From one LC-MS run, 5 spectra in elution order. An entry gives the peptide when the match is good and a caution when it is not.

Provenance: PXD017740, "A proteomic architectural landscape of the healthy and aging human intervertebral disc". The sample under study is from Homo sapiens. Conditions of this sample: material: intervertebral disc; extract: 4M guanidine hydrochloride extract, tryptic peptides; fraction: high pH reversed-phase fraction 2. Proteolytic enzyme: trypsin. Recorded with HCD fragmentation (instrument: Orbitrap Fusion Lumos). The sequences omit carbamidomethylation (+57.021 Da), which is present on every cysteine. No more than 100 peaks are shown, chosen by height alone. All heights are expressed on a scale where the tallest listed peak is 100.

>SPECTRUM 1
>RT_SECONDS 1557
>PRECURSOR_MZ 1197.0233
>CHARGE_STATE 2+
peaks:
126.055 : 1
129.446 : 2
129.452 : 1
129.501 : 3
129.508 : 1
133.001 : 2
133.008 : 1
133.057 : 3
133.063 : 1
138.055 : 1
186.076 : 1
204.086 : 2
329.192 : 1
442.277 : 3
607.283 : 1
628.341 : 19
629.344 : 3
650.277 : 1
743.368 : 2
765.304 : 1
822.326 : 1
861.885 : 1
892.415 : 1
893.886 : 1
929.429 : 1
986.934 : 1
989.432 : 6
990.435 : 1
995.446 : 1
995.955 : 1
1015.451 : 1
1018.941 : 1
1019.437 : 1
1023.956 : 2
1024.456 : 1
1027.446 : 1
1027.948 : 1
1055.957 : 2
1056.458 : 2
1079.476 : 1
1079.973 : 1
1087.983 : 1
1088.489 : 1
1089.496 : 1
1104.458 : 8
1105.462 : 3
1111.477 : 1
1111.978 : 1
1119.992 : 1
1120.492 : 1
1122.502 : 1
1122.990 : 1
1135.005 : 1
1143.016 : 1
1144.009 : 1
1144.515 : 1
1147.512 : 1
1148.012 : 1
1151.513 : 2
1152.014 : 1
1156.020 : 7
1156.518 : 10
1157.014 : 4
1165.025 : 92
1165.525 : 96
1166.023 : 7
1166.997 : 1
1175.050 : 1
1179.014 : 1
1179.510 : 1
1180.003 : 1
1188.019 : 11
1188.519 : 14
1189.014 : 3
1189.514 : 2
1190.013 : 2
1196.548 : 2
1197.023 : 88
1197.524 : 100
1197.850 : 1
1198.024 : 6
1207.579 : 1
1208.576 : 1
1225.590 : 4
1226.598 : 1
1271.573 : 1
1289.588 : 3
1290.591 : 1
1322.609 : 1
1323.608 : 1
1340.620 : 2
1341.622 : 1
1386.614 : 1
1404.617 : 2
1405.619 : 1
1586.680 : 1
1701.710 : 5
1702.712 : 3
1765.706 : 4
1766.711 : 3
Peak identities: y3 329.192; y4 442.277; y6 628.341; y7 743.368; y9 929.429; y12 1289.588; y13 1404.617; y17²⁺ 893.886; y20²⁺ 1027.446; y21²⁺ 1055.957; y22²⁺ 1119.992; b7 607.283; b11 989.432; b12 1104.458; b18 1765.706; y12-CH4SO 1225.590; y12-H2O 1271.573; y13-CH4SO 1340.620; y13-H2O 1386.614; y17-CH4SO²⁺ 861.885; y20-CH4SO²⁺ 995.446; y20-NH3²⁺ 1018.941; y21-CH4SO²⁺ 1023.956; y22-CH4SO²⁺ 1087.983; y22-NH3²⁺ 1111.477; b17-CH4SO 1586.680; b18-CH4SO 1701.710; p-CH4SO²⁺ 1165.025; p-H2O²⁺ 1188.019; p²⁺ 1197.023; y6 13C 629.344; b11 13C 990.435; y20-CH4SO²⁺ 13C 995.955; y20-NH3²⁺ 13C 1019.437; y21-CH4SO²⁺ 13C 1024.456; y20²⁺ 13C 1027.948; y21²⁺ 13C 1056.458; y22-CH4SO²⁺ 13C 1088.489; b12 13C 1105.462; y22-NH3²⁺ 13C 1111.978; y22²⁺ 13C 1120.492; p-CH4SO²⁺ 13C 1165.525; p-CH4SO²⁺ 13C2 1166.023; p-H2O²⁺ 13C 1188.519; p-H2O²⁺ 13C2 1189.014; p-H2O²⁺ 13C3 1189.514; p²⁺ 13C 1197.524; p²⁺ 13C2 1198.024; y12-CH4SO 13C 1226.598; y12 13C 1290.591; y13-CH4SO 13C 1341.622; y13 13C 1405.619; b18-CH4SO 13C 1702.712; b18 13C 1766.711
Peptide candidates:
1. GPQGPP(+15.99)GPP(+15.99)GDDGM(+15.99)RGEDGEIGPR, probability 35%

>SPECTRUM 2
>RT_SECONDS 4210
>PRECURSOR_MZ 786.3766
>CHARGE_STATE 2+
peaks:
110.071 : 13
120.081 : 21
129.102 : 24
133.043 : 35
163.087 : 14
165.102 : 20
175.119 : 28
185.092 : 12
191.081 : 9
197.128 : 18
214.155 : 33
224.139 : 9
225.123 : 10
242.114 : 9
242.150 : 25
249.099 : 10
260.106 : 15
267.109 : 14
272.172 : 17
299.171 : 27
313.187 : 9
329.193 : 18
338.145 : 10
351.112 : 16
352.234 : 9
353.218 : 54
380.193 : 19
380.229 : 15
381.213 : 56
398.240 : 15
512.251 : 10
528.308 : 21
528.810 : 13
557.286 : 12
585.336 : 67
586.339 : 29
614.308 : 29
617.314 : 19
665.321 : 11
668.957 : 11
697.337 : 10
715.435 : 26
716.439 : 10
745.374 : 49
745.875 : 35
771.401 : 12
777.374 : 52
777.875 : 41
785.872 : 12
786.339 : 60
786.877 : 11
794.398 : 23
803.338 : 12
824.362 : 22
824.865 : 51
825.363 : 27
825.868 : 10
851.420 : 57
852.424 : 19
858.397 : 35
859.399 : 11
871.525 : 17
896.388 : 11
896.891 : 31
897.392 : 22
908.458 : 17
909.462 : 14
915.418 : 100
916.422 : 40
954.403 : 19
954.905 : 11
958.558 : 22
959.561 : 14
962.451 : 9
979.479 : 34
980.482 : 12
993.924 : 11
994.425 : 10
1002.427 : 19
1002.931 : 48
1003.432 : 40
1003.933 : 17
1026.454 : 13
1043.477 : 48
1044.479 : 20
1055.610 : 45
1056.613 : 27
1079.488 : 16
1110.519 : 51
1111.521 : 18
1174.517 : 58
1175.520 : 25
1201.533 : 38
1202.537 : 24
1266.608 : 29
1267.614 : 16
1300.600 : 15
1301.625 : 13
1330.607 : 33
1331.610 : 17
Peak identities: y1 175.119; y2 272.172; y3 329.193; y5 557.286; y6 614.308; y8 858.397; y9 915.418; y10 1043.477; y11 1174.517; y13 1330.607; b2 242.150; b3 299.171; b4 398.240; y8-CH4SO 794.398; y9-CH4SO 851.420; y10-CH4SO 979.479; y10-NH3 1026.454; y11-CH4SO 1110.519; y13-CH4SO 1266.608; b2-H2O 224.139; b2-NH3 225.123; b4-H2O 380.229; b4-NH3 381.213; b5-NH3 512.251; b7-NH3 697.337; a2 214.155; p-H2O²⁺ 777.374; p-H2O²⁺ 13C 777.875; y9-CH4SO 13C 852.424; y8 13C 859.399; y9 13C 916.422; y10-CH4SO 13C 980.482; y10 13C 1044.479; y11-CH4SO 13C 1111.521; y11 13C 1175.520; y13-CH4SO 13C 1267.614; y13 13C 1331.610
Peptide candidates:
1. QLGVMQGPM(+15.99)GPMGPR, probability 80%
2. QLGVMQGP(+15.99)MGPMGPR, probability 15%
The doubt is over which residue is modified.

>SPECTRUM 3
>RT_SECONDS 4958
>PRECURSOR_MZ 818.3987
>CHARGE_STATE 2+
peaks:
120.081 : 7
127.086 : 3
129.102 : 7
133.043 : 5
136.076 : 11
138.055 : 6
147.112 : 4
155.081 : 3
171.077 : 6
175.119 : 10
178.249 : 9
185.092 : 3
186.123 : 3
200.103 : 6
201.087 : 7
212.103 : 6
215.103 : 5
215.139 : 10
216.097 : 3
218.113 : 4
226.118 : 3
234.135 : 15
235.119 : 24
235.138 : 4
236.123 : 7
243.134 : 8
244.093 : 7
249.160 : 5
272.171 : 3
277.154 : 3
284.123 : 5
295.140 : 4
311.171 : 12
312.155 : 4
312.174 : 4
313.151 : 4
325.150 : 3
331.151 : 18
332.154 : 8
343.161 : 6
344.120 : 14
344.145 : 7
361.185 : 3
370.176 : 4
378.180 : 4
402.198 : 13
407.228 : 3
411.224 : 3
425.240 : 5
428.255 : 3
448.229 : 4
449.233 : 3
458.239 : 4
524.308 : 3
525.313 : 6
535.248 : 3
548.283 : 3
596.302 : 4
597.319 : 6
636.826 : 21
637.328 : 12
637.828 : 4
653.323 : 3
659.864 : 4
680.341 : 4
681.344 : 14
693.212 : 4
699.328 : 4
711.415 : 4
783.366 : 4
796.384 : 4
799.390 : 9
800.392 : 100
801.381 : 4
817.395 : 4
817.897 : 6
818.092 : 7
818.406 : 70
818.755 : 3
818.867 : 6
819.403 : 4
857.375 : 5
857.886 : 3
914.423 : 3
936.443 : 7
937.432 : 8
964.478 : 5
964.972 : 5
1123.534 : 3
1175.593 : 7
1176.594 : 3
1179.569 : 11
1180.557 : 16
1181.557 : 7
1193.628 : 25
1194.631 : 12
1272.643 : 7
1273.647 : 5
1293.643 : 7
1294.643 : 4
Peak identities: y1 147.112; y3 378.180; y8 937.432; y10 1123.534; y11 1180.557; y12 1293.643; b2 215.103; b3 343.161; y1-H2O 129.102; b3-H2O 325.150; imm. C(cam) 133.043; y11 13C 1181.557; y12 13C 1294.643
Peptide candidates:
1. VN(+0.98)QIGSVTESLQ(+0.98)ACK, probability 85%
2. VN(+0.98)QIGSVTESIQ(+0.98)ACK, probability 5%
The I/L forms fit the peaks equally well.
Molecular formula: C67H114N18O27S
Bond coverage: 7 of 14

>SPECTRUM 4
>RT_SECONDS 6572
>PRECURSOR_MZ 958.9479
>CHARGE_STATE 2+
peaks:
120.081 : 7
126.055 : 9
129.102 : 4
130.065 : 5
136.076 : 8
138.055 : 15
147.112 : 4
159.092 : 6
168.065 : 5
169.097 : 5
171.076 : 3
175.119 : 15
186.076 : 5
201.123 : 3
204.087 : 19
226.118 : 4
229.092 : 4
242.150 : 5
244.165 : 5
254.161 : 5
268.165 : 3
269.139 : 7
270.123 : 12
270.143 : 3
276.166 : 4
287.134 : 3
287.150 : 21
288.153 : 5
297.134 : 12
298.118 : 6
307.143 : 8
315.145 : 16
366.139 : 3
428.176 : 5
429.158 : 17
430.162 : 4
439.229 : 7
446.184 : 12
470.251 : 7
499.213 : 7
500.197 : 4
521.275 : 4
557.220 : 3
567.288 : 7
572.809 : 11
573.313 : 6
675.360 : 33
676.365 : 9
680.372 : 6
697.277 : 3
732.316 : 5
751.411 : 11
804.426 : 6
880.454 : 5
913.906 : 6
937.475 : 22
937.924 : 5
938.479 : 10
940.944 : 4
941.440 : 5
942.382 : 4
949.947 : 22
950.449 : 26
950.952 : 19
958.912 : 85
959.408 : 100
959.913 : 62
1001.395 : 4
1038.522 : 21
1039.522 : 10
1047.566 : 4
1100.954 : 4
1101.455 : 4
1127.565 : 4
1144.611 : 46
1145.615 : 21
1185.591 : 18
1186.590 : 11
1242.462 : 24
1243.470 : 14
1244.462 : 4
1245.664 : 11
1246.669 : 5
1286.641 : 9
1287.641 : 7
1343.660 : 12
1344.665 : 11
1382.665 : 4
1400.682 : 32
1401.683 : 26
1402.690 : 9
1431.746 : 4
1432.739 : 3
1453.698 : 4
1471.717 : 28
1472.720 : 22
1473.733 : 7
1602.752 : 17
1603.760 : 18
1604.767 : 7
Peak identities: y1 175.119; y2 276.166; y3 439.229; y4 567.288; y5 680.372; y6 751.411; y7 880.454; y8 937.475; y9 1038.522; y10 1185.591; y11 1286.641; y12 1343.660; y13 1400.682; y14 1471.717; y15 1602.752; b2 315.145; b3 446.184; b7 732.316; y13-H2O 1382.665; y14-H2O 1453.698; b2-H2O 297.134; b2-NH3 298.118; b3-H2O 428.176; b3-NH3 429.158; b4-H2O 499.213; b4-NH3 500.197; b5-NH3 557.220; a2 287.150; p-H2O²⁺ 949.947; internal LQ 242.150; internal AGGT 287.134; imm. F 120.081; imm. Y 136.076; imm. W 159.092; a2 13C 288.153; b3-NH3 13C 430.162; y8 13C 938.479; p-H2O²⁺ 13C 950.449; p-H2O²⁺ 13C2 950.952; y9 13C 1039.522; y10 13C 1186.590; y11 13C 1287.641; y12 13C 1344.665; y13 13C 1401.683; y13 13C2 1402.690; y14 13C 1472.720; y14 13C2 1473.733; y15 13C 1603.760; y15 13C2 1604.767
Peptide candidates:
1. QWMAGGTFTGEALQYTR, probability 99%
Molecular formula: C85H125N23O26S
Bond coverage: 15 of 16

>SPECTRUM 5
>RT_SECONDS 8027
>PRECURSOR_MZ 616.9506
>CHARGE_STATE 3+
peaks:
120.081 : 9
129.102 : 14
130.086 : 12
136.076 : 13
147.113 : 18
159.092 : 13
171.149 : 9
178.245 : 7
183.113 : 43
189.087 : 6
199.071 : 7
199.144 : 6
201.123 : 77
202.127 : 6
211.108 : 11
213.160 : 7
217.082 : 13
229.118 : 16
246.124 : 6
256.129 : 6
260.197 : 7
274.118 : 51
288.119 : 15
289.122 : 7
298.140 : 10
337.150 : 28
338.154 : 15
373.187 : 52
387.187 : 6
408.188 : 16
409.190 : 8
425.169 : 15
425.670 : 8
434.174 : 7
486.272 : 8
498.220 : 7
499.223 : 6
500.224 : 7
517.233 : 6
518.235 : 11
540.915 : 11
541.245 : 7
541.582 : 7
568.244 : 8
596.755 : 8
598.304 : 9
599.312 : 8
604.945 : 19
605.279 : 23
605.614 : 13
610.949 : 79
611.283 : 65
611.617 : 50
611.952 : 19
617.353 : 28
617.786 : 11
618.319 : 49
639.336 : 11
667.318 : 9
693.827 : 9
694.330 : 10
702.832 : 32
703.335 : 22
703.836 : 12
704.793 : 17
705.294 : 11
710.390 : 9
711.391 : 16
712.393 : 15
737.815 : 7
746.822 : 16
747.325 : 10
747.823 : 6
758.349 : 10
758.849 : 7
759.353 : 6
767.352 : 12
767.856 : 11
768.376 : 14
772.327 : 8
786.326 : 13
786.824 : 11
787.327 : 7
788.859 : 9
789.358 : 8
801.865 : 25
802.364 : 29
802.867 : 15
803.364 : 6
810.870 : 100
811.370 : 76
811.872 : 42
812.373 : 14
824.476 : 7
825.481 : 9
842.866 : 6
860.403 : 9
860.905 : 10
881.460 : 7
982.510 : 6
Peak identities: y1 147.113; y2 260.197; y5 639.336; y6 768.376; y7 881.460; y8 982.510; y9²⁺ 568.244; y11²⁺ 667.318; y12²⁺ 702.832; y13²⁺ 767.352; y14²⁺ 810.870; y14³⁺ 540.915; y15²⁺ 860.403; b2 229.118; y1-H2O 129.102; y1-NH3 130.086; y12-H2O²⁺ 693.827; y13-H2O²⁺ 758.349; y14-H2O²⁺ 801.865; y14-NH3²⁺ 802.364; b2-H2O 211.108; b3-H2O 298.140; b5-H2O 498.220; a2 201.123; p-H2O³⁺ 610.949; internal VV-CO 171.149; internal SE-CO 189.087; internal SE-H2O 199.071; internal VV 199.144; internal SE 217.082; internal SEA 288.119; internal VSEA 387.187; imm. Y 136.076; a2 13C 202.127; internal SEA 13C 289.122; y14³⁺ 13C 541.245; y14³⁺ 13C2 541.582; p-H2O³⁺ 13C 611.283; p-H2O³⁺ 13C2 611.617; p-H2O³⁺ 13C3 611.952; y12-H2O²⁺ 13C 694.330; y12²⁺ 13C 703.335; y12²⁺ 13C2 703.836; y13-H2O²⁺ 13C 758.849; y13-H2O²⁺ 13C2 759.353; y13²⁺ 13C 767.856; y14-NH3²⁺ 13C 802.867; y14-NH3²⁺ 13C2 803.364; y14²⁺ 13C 811.370; y14²⁺ 13C2 811.872; y14²⁺ 13C3 812.373; y15²⁺ 13C 860.905
Peptide candidates:
1. EVSEAVVDTLESEYLK and a calcium ion in place of two protons (+37.947 Da), position not fixed by the fragments, probability 90%